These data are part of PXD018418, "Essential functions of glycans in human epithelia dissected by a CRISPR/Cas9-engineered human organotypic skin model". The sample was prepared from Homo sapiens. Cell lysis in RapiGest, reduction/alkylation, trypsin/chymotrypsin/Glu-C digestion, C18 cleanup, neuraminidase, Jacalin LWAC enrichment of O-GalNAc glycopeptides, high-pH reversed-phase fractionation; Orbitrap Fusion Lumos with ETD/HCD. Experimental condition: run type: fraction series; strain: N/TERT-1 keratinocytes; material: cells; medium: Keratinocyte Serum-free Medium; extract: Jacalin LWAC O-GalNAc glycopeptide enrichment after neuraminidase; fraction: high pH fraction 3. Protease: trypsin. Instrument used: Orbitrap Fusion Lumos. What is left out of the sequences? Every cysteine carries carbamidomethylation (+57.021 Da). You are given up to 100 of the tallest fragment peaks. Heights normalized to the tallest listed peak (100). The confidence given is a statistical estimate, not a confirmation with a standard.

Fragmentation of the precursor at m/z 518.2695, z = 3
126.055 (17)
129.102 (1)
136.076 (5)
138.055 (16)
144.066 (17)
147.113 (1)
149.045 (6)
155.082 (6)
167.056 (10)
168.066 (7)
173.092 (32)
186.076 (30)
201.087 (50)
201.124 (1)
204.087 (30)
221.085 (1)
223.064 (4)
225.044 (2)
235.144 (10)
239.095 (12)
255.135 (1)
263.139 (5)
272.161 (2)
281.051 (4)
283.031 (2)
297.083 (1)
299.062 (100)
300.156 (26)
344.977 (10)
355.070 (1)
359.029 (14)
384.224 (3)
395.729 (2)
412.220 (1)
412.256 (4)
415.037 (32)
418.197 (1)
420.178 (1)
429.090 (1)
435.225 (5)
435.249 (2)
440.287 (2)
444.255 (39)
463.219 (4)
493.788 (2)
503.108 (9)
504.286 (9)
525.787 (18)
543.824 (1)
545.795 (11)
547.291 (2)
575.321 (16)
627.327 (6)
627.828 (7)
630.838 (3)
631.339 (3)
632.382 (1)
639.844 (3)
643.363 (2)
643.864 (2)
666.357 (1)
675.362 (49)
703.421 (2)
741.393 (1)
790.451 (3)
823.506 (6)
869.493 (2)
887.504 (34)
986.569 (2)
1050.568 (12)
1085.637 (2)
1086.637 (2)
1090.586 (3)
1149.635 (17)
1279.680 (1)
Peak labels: 147.113 -> y1 +K | 504.286 -> y4 +PM[Oxidation]I | 632.382 -> y5 +K | 703.421 -> y6 +A | 790.451 -> y7 +S | 395.729 -> y7++ | 887.504 -> y8 +P | 444.255 -> y8++ | 1050.568 -> y9 +Y | 525.787 -> y9++ | 1149.635 -> y10 +V | 575.321 -> y10++ | 639.844 -> y11++ +E | 201.087 -> b2 +AE | 300.156 -> b3 +V | 463.219 -> b4 +Y | 129.102 -> y1-H2O | 440.287 -> y4-CH4SO | 823.506 -> y8-CH4SO | 869.493 -> y8-H2O | 412.256 -> y8-CH4SO++ | 435.249 -> y8-H2O++ | 986.569 -> y9-CH4SO | 493.788 -> y9-CH4SO++ | 1085.637 -> y10-CH4SO | 630.838 -> y11-H2O++ | 173.092 -> a2 | 272.161 -> a3 | 435.225 -> a4 | 138.055 -> oxonium HexNAc fragment | 144.066 -> oxonium HexNAc fragment | 168.066 -> oxonium HexNAc-2H2O | 186.076 -> oxonium HexNAc-H2O | 204.087 -> oxonium HexNAc | 675.362 -> Y0++ | 235.144 -> int. VY-CO | 263.139 -> int. VY | 384.224 -> int. PSAK | 136.076 -> imm. Y | 631.339 -> y11-H2O++ 13C | 1086.637 -> y10-CH4SO 13C
Sequence: AEVYPS[Glycan:O-HexNAc1]AKPM[Oxidation]IK
How sure: 0.90
Error: +0.8 ppm | Matched intensity: 63% | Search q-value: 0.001 | Protein's organism: Homo sapiens | Neutral mass: 1551.787 Da